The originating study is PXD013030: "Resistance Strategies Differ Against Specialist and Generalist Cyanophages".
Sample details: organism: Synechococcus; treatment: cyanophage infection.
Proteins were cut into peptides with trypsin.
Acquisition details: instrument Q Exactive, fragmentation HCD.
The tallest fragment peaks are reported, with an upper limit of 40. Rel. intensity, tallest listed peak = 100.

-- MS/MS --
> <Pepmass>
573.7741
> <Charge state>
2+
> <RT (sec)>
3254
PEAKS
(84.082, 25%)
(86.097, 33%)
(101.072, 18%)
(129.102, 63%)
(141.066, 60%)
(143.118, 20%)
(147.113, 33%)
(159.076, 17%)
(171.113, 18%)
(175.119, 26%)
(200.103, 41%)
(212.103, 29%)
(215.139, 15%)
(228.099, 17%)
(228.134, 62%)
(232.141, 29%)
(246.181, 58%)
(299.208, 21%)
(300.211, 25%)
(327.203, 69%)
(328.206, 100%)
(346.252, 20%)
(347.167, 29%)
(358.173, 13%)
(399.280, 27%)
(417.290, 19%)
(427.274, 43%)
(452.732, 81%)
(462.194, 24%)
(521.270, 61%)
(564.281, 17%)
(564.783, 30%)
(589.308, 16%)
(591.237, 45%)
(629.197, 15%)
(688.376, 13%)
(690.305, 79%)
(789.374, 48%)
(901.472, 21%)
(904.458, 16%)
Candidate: GTAQVVEN[Deamidated]DGR
Estimated probability: 0.99
Could also be: none in contention
Mass error: +2.1 ppm; Explained intensity: 35%; Backbone bonds with an ion: 8 of 10; Stretches of unproven order: G1-T2, A3-Q4
Marked peaks: 175.119 y1, 232.141 y2, 347.167 y3, 462.194 y4, 591.237 y5, 690.305 y6, 789.374 y7, 159.076 b2, 358.173 b4, 141.066 b2-H2O, 212.103 b3-H2O, 327.203 internal QVV, 101.072 imm Q